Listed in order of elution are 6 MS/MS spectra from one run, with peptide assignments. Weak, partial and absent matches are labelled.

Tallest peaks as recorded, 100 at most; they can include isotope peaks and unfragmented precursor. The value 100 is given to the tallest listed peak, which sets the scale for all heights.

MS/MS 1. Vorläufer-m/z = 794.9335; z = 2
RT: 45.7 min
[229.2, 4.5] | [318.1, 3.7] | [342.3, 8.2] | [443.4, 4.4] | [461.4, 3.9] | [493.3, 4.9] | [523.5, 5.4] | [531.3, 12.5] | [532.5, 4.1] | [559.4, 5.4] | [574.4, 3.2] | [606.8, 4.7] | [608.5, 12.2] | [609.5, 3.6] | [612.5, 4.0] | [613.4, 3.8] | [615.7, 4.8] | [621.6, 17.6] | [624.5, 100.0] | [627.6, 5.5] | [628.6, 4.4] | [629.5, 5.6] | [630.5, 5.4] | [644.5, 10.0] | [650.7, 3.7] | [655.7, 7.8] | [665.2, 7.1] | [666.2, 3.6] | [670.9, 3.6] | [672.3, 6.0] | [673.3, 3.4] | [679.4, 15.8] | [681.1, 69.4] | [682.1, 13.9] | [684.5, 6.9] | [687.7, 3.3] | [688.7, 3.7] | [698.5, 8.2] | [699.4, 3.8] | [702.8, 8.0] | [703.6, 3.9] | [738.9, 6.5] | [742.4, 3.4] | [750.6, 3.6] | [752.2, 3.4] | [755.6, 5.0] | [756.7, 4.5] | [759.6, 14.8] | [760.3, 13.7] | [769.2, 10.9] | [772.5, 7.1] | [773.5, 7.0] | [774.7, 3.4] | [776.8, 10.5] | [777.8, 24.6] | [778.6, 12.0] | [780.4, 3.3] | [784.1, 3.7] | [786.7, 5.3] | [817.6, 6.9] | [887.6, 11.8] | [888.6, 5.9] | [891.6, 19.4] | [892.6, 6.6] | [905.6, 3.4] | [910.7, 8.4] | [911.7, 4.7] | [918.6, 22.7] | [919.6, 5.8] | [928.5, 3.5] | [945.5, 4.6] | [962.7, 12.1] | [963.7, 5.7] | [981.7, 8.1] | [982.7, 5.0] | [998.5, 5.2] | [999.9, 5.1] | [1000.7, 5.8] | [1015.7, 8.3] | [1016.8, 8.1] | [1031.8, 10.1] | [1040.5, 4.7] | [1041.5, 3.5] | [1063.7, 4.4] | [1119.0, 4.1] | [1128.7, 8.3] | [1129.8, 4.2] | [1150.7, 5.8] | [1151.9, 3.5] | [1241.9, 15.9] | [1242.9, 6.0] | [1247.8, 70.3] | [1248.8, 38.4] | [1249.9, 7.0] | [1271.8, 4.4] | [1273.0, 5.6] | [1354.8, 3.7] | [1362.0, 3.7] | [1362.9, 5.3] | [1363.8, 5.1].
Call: VEIPSTAVIADQFAK
Reliability: 99%
Mods: none | Calculated mass: 1587.8508 Da | Bond coverage: 8 of 14 | Cleavage: one end was not made by the enzyme | Order not shown by the fragments: V1-E2, V8-I9, D11-K15
Fragment assignments:
608.5,y(5)
679.4,y(6)
891.6,y(8)
962.7,y(9)
1063.7,y(10)
1150.7,y(11)
1247.8,y(12)
624.5,y(12)²⁺
681.1,y(13)²⁺
229.2,b(2)
342.3,b(3)
627.6,b(6)
698.5,b(7)
910.7,b(9)
981.7,b(10)
1354.8,b(13)-NH3
699.4,b(7) 13C
911.7,b(9) 13C
982.7,b(10) 13C
1151.9,y(11) 13C
1248.8,y(12) 13C

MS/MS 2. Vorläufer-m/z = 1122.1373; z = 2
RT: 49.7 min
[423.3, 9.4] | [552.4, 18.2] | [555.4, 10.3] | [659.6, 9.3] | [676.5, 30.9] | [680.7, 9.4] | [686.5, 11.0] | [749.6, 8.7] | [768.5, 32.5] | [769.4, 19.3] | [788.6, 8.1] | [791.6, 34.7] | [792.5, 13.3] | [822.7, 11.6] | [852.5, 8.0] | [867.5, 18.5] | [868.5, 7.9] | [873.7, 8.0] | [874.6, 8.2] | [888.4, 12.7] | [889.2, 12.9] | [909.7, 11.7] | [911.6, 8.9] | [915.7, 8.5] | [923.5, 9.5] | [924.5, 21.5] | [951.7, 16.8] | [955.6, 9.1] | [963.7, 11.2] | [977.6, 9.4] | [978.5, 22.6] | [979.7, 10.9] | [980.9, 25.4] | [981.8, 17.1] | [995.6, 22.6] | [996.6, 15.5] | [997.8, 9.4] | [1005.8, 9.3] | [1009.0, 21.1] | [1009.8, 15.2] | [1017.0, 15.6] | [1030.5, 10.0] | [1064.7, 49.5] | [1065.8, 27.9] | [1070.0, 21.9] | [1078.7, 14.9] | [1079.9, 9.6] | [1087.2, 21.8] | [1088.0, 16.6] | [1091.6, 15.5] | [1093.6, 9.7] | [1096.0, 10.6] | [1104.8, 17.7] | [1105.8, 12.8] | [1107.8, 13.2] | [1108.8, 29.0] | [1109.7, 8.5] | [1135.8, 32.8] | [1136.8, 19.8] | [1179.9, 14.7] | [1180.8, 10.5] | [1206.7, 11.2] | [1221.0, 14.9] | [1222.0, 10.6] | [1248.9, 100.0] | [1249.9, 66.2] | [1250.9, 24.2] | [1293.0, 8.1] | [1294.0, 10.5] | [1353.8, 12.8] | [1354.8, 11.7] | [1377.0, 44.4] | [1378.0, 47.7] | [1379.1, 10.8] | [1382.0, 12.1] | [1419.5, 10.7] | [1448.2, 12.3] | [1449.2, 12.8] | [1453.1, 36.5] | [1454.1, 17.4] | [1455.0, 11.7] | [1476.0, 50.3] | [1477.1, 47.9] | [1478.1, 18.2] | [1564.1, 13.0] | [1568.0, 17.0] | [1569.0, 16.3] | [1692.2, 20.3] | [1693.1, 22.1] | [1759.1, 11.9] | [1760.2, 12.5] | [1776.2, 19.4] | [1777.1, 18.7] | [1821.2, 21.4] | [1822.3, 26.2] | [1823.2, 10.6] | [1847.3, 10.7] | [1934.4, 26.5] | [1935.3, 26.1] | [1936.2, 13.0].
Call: AIVIAPTRELAIQVSEELYK
Reliability: 99%
Mods: none | Calculated mass: 2242.2573 Da | Bond coverage: 11 of 19 | Cleavage: one end was not made by the enzyme | Order not shown by the fragments: A1-V3, I4-A5, P6-R8, S15-E16, L18-K20
Fragment assignments:
423.3,y(3)
552.4,y(4)
768.5,y(6)
867.5,y(7)
995.6,y(8)
1108.8,y(9)
1776.2,y(15)
980.9,y(17)²⁺
822.7,b(8)
951.7,b(9)
1064.7,b(10)
1135.8,b(11)
1248.9,b(12)
1377.0,b(13)
1476.0,b(14)
1692.2,b(16)
1821.2,b(17)
977.6,y(8)-H2O
769.4,y(6) 13C
868.5,y(7) 13C
996.6,y(8) 13C
1065.8,b(10) 13C
1109.7,y(9) 13C
1136.8,b(11) 13C
1249.9,b(12) 13C
1378.0,b(13) 13C
1477.1,b(14) 13C
1693.1,b(16) 13C
1777.1,y(15) 13C
1822.3,b(17) 13C

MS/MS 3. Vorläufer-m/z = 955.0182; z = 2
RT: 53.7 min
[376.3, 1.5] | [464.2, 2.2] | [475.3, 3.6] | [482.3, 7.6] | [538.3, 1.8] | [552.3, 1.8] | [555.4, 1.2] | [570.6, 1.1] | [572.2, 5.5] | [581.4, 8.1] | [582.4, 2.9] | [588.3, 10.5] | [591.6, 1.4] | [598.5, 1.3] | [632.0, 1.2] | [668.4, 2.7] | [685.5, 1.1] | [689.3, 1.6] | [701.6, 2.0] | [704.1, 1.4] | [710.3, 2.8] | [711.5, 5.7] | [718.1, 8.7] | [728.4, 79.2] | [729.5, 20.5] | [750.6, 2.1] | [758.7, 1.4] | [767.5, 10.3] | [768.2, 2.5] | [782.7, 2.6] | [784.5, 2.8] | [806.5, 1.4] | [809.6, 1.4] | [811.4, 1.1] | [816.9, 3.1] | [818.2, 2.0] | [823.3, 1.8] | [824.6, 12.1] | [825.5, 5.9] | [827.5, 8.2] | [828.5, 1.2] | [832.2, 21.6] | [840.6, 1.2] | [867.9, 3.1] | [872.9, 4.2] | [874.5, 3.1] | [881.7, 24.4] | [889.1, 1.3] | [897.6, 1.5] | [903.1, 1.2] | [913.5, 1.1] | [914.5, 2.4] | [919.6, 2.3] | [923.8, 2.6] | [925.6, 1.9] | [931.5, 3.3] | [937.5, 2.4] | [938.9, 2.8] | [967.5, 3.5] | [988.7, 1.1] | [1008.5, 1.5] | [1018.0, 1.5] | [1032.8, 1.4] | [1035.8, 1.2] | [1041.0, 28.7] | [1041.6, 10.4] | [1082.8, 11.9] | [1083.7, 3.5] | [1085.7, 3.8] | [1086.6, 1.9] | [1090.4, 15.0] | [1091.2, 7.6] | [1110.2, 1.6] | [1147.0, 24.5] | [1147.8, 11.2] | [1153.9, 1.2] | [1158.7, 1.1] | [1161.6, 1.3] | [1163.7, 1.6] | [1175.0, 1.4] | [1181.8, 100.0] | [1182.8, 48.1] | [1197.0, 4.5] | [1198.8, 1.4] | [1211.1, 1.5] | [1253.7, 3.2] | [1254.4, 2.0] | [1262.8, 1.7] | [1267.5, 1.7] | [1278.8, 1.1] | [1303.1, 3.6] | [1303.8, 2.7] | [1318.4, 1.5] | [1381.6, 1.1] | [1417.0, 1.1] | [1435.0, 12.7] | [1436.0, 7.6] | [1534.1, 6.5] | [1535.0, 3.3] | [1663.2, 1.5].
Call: AGIERALLEEVPGVVEVE
Reliability: 99%
Mods: none | Calculated mass: 1908.0204 Da | Bond coverage: 9 of 17 | Cleavage: one end was not made by the enzyme | Order not shown by the fragments: G2-L7, P12-V14
Fragment assignments:
475.3,y(4)
728.4,y(7)
827.5,y(8)
1085.7,y(10)
919.6,y(17)²⁺
711.5,b(7)
824.6,b(8)
1082.8,b(10)
1181.8,b(11)
1435.0,b(14)
718.1,b(14)²⁺
1534.1,b(15)
767.5,b(15)²⁺
832.2,b(16)²⁺
881.7,b(17)²⁺
710.3,y(7)-H2O
581.4,b(6)-NH3
582.4,b(6)-NH3 13C
729.5,y(7) 13C
825.5,b(8) 13C
828.5,y(8) 13C
1083.7,b(10) 13C
1086.6,y(10) 13C
1182.8,b(11) 13C
1436.0,b(14) 13C
1535.0,b(15) 13C

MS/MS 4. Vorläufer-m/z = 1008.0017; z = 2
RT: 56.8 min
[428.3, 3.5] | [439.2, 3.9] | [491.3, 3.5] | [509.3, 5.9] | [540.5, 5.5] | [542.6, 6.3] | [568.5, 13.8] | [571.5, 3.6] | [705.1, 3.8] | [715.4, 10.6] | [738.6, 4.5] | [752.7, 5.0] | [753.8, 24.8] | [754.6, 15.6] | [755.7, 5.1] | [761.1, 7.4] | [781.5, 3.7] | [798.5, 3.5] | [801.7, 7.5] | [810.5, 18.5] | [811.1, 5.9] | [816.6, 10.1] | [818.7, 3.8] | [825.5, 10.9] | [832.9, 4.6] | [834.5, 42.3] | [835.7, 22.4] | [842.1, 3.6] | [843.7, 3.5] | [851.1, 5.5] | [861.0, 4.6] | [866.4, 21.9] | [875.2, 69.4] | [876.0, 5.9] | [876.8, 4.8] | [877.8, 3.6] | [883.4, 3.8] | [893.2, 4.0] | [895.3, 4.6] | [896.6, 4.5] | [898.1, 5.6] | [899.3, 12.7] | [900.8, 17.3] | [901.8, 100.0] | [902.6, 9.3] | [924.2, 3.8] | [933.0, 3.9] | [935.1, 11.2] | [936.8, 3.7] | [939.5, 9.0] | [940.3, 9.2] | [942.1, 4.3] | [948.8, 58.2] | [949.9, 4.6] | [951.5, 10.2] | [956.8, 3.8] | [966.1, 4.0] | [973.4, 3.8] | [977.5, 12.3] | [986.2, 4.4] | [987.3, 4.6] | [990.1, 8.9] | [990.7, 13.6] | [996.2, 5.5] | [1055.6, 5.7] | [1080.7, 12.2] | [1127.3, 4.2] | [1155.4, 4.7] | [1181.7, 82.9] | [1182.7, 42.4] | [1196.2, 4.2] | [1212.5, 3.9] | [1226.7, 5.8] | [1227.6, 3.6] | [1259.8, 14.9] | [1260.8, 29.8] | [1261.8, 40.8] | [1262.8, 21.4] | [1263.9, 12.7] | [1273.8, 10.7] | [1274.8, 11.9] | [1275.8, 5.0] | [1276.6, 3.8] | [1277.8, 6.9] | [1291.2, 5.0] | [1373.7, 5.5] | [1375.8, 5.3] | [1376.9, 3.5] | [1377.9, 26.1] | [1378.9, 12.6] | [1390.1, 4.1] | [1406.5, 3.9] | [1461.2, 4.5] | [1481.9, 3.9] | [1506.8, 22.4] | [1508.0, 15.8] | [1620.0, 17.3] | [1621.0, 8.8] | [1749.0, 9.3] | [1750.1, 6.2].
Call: VFVNMFGRETPVELEFT
Reliability: 99%
Mods: none | Calculated mass: 2013.9870 Da | Bond coverage: 9 of 16 | Cleavage: one end was not made by the enzyme | Order not shown by the fragments: V1-F6, G7-R8, P11-V12
Fragment assignments:
509.3,y(4)
834.5,y(7)
1277.8,y(11)
951.5,b(8)
1080.7,b(9)
1181.7,b(10)
1377.9,b(12)
1506.8,b(13)
1620.0,b(14)
810.5,b(14)²⁺
1749.0,b(15)
875.2,b(15)²⁺
948.8,b(16)²⁺
491.3,y(4)-H2O
816.6,y(7)-H2O
1259.8,y(11)-H2O
1260.8,b(11)-H2O
1182.7,b(10) 13C
1378.9,b(12) 13C
1508.0,b(13) 13C
1621.0,b(14) 13C
1750.1,b(15) 13C

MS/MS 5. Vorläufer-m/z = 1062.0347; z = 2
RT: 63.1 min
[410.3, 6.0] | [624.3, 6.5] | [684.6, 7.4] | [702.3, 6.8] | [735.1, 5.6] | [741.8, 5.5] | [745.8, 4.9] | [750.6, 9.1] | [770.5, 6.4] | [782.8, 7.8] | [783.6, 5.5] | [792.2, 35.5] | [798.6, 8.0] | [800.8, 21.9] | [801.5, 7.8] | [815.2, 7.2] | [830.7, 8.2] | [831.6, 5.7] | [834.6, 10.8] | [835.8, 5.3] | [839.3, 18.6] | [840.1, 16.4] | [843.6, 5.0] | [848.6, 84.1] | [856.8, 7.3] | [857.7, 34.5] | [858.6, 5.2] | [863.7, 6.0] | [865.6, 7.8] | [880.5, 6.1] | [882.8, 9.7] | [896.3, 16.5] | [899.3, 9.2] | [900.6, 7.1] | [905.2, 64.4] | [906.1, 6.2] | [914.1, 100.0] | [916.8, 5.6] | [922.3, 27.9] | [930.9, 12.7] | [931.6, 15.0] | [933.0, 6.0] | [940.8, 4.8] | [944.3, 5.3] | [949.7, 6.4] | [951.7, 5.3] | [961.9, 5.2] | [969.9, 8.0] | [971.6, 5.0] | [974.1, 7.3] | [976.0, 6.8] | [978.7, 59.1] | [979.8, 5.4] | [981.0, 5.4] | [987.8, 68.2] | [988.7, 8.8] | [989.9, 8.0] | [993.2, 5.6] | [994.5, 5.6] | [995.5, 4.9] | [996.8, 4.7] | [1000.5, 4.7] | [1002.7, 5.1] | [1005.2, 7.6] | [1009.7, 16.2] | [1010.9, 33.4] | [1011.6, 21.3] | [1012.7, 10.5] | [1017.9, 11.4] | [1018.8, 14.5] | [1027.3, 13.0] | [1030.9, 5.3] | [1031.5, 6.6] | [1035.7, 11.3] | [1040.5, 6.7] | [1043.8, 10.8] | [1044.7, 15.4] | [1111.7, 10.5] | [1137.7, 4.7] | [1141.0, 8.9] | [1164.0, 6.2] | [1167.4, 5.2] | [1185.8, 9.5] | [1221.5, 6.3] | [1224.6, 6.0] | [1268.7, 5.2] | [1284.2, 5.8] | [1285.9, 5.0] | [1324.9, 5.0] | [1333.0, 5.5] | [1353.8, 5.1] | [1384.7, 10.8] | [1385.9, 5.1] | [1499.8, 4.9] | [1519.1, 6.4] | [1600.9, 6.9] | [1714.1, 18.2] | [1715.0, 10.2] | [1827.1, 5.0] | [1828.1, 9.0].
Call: TINEAIQELKDEDTLLFM
Reliability: 99%
Mods: none | Calculated mass: 2122.0504 Da | Bond coverage: 10 of 17 | Cleavage: one end was not made by the enzyme | Order not shown by the fragments: I2-Q7, K10-E12
Fragment assignments:
410.3,y(3)
1111.7,y(9)
1224.6,y(10)
1353.8,y(11)
1011.6,y(17)²⁺
770.5,b(7)
899.3,b(8)
1384.7,b(12)
1499.8,b(13)
750.6,b(13)²⁺
1600.9,b(14)
800.8,b(14)²⁺
1714.1,b(15)
857.7,b(15)²⁺
1827.1,b(16)
914.1,b(16)²⁺
987.8,b(17)²⁺
994.5,b(9)-H2O
848.6,b(15)-H2O²⁺
905.2,b(16)-H2O²⁺
978.7,b(17)-H2O²⁺
1385.9,b(12) 13C
1715.0,b(15) 13C

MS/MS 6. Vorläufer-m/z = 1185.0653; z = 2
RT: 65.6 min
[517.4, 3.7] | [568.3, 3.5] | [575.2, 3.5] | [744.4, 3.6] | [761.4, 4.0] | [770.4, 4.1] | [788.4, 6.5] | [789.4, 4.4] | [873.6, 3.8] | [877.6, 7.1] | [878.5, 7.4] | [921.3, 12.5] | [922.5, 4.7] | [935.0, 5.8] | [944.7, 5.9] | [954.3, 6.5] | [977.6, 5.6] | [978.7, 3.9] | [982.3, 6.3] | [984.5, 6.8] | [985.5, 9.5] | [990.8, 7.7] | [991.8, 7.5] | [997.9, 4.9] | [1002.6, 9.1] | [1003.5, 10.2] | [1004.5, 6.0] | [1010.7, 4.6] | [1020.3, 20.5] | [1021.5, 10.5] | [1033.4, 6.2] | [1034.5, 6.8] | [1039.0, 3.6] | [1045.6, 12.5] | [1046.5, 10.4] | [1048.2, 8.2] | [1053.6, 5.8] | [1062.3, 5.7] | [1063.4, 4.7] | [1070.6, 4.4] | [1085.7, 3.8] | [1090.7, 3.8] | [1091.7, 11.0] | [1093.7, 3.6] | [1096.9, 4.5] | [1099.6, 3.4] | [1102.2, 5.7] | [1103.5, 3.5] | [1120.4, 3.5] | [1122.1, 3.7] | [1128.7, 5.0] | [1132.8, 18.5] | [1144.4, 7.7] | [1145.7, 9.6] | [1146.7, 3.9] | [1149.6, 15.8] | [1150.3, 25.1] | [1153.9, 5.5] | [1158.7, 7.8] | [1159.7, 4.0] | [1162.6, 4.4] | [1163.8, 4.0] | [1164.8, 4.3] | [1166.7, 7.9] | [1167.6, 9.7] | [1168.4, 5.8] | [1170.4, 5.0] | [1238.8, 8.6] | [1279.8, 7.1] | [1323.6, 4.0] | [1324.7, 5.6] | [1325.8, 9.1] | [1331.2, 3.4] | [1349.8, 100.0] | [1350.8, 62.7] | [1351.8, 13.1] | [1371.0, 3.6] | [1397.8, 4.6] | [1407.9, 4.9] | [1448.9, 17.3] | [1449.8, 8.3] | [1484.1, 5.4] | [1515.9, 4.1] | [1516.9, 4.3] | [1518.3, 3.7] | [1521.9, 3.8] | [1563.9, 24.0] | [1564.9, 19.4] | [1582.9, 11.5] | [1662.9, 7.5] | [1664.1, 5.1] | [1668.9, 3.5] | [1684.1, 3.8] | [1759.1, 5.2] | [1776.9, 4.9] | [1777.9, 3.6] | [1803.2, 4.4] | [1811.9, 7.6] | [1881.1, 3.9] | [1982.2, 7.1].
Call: MDSTSANVDVPDFLSSLTGD[+57.0215]IK
Reliability: 35%
Competing matches: other, 65%
Fragment assignments:
877.6,y(8)
1349.8,y(12)
1448.9,y(13)
1563.9,y(14)
1662.9,y(15)
1776.9,y(16)
921.3,b(9)
1020.3,b(10)
1881.1,b(18)
1759.1,y(16)-H2O
575.2,b(6)-H2O
788.4,b(8)-H2O
1002.6,b(10)-H2O
1003.5,b(10)-NH3
1099.6,b(11)-H2O
922.5,b(9) 13C
1004.5,b(10)-NH3 13C
1021.5,b(10) 13C
1350.8,y(12) 13C
1449.8,y(13) 13C
1564.9,y(14) 13C
1664.1,y(15) 13C
1777.9,y(16) 13C

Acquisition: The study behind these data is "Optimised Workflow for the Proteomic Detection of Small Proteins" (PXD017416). The sample material stems from Bacillus subtilis subsp. subtilis str. 168. Digestion enzyme: trypsin. The fragmentation method was CID. Low-resolution MS/MS; allow 0.5 m/z on fragment masses.